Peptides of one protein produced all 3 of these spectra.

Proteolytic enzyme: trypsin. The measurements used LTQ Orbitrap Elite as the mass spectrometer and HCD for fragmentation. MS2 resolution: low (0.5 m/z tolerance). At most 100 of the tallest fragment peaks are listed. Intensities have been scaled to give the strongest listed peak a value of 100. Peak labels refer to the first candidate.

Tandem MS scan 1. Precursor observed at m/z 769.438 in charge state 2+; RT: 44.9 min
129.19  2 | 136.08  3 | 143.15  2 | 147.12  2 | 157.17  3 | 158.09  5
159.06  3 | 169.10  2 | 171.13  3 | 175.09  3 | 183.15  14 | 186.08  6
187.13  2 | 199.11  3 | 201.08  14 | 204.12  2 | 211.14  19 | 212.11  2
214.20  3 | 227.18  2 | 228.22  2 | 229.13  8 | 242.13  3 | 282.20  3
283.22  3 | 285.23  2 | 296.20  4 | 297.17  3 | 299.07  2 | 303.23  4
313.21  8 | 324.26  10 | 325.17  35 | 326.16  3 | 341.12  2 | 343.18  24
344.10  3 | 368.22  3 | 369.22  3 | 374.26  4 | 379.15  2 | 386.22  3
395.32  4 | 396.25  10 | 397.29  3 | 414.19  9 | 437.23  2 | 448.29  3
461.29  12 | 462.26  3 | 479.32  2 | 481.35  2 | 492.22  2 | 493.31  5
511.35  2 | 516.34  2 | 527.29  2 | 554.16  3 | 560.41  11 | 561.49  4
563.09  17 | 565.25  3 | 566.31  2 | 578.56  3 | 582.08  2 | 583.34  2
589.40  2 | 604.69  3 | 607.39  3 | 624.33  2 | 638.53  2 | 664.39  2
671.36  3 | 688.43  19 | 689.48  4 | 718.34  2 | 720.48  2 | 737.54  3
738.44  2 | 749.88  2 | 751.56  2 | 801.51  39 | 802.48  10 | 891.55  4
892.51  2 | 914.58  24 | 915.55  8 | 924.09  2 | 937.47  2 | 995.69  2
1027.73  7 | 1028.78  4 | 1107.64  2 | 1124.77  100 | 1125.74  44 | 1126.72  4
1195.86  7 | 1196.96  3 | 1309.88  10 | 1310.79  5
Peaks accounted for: y1 (175.09) | y3 (303.23) | y4 (374.26) | y5 (461.29) | y6 (560.41) | y7 (688.43) | y8 (801.51) | y9 (914.58) | y10 (1027.73) | y11 (1124.77) | y11(2+) (563.09) | y12 (1195.86) | y13 (1309.88) | b2 (229.13) | b3 (343.18) | b4 (414.19) | b5 (511.35) | b6 (624.33) | b7 (737.54) | y1-H2O (157.17) | y3-H2O (285.23) | y7-NH3 (671.36) | b2-H2O (211.14) | b3-H2O (325.17) | b4-H2O (396.25) | b5-H2O (493.31) | b6-NH3 (607.39) | b7-NH3 (720.48) | a2 (201.08) | a4 (386.22) | y5+i (462.26) | y6+i (561.49) | y7+i (689.48) | y8+i (802.48) | y9+i (915.55) | y10+i (1028.78) | y11+i (1125.74) | y12+i (1196.96) | y13+i (1310.79)
Proposed sequence: EVNAPLILQVSAGAR [confident]

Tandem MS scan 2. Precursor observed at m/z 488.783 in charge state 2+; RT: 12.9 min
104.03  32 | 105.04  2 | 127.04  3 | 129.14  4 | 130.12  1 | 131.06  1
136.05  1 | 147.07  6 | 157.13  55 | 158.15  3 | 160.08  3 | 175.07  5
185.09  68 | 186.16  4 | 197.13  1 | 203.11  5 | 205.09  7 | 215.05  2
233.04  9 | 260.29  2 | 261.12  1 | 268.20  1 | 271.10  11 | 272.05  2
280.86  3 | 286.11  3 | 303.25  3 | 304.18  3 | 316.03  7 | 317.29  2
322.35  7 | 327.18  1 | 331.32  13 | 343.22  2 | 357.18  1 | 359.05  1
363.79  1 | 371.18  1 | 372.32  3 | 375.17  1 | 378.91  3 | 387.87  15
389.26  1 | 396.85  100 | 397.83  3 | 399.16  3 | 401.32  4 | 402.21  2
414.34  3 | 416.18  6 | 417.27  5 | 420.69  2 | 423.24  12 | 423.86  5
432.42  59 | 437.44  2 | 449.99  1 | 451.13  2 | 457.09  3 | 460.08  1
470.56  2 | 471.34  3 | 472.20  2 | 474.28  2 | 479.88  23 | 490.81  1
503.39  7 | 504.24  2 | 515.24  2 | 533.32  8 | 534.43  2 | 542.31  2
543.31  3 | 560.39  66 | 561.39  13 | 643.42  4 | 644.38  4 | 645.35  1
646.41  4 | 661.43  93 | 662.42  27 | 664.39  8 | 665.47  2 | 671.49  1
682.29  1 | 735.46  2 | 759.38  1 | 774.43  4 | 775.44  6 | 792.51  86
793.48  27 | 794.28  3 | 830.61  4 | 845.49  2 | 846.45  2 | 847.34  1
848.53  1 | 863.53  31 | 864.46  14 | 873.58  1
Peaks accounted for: y1 (147.07) | y2 (303.25) | y4 (503.39) | y5 (560.39) | y6 (661.43) | y6(2+) (331.32) | y7 (792.51) | y7(2+) (396.85) | y8 (863.53) | y8(2+) (432.42) | b2 (185.09) | b4 (417.27) | b8 (830.61) | y1-H2O (129.14) | y6-H2O (643.42) | y7-H2O (774.43) | y7-NH3 (775.44) | y7-H2O(2+) (387.87) | y8-H2O(2+) (423.24) | b4-H2O (399.16) | a2 (157.13) | a6 (533.32) | a7 (646.41) | prec-H2O(2+) (479.88) | M immonium (104.03) | y4+i (504.24) | y6+i (662.42) | y7+i (793.48) | y8+i (864.46)
Proposed sequence: LAMTGSIRK [confident]

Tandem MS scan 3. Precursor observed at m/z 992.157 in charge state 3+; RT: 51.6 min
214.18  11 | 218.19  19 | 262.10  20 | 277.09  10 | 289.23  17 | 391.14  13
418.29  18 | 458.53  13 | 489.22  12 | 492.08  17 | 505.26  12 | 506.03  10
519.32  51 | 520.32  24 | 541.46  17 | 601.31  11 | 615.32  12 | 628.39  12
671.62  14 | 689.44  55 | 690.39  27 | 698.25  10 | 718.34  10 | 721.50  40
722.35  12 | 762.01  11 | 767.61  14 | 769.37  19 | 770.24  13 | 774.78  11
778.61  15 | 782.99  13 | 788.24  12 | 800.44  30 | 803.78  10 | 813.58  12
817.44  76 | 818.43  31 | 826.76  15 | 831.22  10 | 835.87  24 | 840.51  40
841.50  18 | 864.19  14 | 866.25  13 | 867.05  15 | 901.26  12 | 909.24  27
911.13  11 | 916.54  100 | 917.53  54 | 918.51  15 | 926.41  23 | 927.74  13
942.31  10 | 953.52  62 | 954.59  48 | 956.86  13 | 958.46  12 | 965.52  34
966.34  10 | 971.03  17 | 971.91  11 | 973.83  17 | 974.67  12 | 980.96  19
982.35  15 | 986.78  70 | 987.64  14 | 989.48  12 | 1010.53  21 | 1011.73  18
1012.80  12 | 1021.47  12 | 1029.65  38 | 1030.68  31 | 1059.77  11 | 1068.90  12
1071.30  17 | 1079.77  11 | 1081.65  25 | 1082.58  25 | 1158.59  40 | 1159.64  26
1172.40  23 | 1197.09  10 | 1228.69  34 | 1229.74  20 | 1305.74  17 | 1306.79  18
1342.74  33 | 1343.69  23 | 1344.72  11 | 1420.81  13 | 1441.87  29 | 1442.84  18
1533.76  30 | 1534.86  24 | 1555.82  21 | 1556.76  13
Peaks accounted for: y2 (218.19) | y3 (289.23) | y4 (418.29) | y5 (519.32) | y7 (689.44) | y8 (817.44) | y9 (916.54) | y10 (1029.65) | y11 (1158.59) | y12 (1305.74) | y14 (1533.76) | y14(2+) (767.61) | y25(2+) (1306.79) | b7 (769.37) | b8 (840.51) | b9 (953.52) | b10 (1010.53) | b11 (1081.65) | b11(2+) (541.46) | b13 (1342.74) | b14(2+) (721.50) | b15 (1555.82) | b15(2+) (778.61) | b17(2+) (909.24) | b20(2+) (1079.77) | b22(2+) (1172.40) | y8-NH3 (800.44) | b12 or b23(2+) (1228.69) | y5+i (520.32) | y7+i (690.39) | y8+i (818.43) | b8+i (841.50) | y9+i (917.53) | b9+i (954.59) | y10+i (1030.68) | y11+i (1159.64) | y14+i (1534.86) | b15+i (1556.76)
Proposed sequence: KAYEGGYAIGAFNVNNM[+15.9949]EIVQGITEAAK [confident]

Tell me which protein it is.
Fructose-bisphosphate aldolase (Ccel_2222, B8I4R0, Ruminiclostridium cellulolyticum).

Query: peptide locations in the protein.
KAYEGGYAIGAFNVNNMEIVQGITEAAK (12-39), EVNAPLILQVSAGAR (40-54), LAMTGSIRK (263-271).

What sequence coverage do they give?
17% (52 of 311 residues).